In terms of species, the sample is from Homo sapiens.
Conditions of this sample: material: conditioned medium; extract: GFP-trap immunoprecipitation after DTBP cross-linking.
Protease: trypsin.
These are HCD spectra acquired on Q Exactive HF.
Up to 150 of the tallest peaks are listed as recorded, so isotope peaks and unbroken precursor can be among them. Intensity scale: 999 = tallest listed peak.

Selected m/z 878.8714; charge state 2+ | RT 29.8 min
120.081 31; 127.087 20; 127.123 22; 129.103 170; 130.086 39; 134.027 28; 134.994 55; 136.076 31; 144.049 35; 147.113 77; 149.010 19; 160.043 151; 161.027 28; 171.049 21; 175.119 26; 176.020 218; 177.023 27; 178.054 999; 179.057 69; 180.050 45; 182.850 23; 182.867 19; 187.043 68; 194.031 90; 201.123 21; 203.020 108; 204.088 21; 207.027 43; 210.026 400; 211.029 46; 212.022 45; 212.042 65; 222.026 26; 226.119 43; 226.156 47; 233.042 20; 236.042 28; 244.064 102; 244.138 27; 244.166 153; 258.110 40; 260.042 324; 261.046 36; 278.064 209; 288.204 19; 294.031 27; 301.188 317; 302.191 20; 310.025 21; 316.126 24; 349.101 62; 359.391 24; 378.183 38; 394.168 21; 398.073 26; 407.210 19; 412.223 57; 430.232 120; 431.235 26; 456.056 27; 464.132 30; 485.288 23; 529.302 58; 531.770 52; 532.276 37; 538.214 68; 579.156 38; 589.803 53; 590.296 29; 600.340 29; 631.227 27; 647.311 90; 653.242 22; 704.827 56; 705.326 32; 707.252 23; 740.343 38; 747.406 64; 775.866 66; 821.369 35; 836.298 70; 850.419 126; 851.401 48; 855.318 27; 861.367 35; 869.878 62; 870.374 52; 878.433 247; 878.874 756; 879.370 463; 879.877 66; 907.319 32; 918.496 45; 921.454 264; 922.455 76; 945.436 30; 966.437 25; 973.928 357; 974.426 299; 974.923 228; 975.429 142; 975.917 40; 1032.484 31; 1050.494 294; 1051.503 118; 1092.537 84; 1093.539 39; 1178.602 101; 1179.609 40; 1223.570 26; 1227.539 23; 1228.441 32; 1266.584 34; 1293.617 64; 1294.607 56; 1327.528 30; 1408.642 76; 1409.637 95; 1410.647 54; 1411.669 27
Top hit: CCAADDKEACFAVEGPK
Certainty: 0.99
Monoisotopic mass: 1755.7266 Da
Share of listed intensity explained: 46%
Cleavages seen: 15 of 16
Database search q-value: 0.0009
Protein match: Albumin (ALB, P02769)
Protein positions: 581-597
Precursor neutral mass: 1755.728 Da
Residues the ladder does not order: none
Matched peaks:
prec++ 878.874
prec++ 13C 879.370
y3+ 301.188
y10+ 1050.494
y9+ 921.454
b3+ 278.064
y1-H2O+ 129.103
y2+ 244.166
y8+ 850.419
y4+ 430.232
y10+ 13C 1051.503
y11+ 1178.602
y13+ 13C 1409.637
y12++ 647.311
y1+ 147.113
y13+ 1408.642
y9+ 13C 922.455
b8+ 836.298
prec++ 13C2 879.877
y15++ 775.866
y7+ 747.406
y12+ 1293.617
prec-H2O++ 869.878
b4+ 349.101
y5+ 529.302
y4-H2O+ 412.223
y13++ 704.827
y13+ 13C2 1410.647
y11++ 589.803
prec-H2O++ 13C 870.374
y2-H2O+ 226.156
b2+ 207.027
internal AAD 258.110
y11+ 13C 1179.609
y1-NH3+ 130.086
b6+ 579.156
y14++ 740.343
y13++ 13C 705.326
b12+ 1228.441
b9+ 907.319
imm F 120.081
y10-H2O+ 1032.484
b5+ 464.132
b13+ 1327.528
y6+ 600.340
y4+ 13C 431.235
b7+ 707.252
y3+ 13C 302.191